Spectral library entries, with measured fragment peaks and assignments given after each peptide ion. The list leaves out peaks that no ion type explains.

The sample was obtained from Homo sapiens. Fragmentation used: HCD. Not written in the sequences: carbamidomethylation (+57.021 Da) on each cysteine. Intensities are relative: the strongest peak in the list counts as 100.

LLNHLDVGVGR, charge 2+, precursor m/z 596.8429
86.097 100 imm. L/I
87.056 7 imm. N
110.072 53 imm. H
175.119 18 y1
199.180 56 a2
215.114 6 y2-NH3
224.114 10 int NH-CO
227.175 34 b2
228.135 5 int LN
232.141 13 y2
251.151 10 int HL
252.109 30 int NH
341.219 10 b3
365.194 16 int LNH
388.230 26 y4
426.737 63 y8++
450.282 27 a4
475.247 32 y9-NH3++
478.277 19 b4
480.220 5 int NHLD
483.760 76 y9++
487.298 71 y5
531.789 15 y10-NH3++
540.301 26 y10++
563.365 7 a5
587.837 7 p-H2O++
588.332 36 p-NH3++
591.361 14 b5
602.325 96 y6
706.388 12 b6
715.408 93 y7
852.469 42 y8
949.483 8 y9-NH3
966.511 46 y9
Confidence in the match: near certain, 99%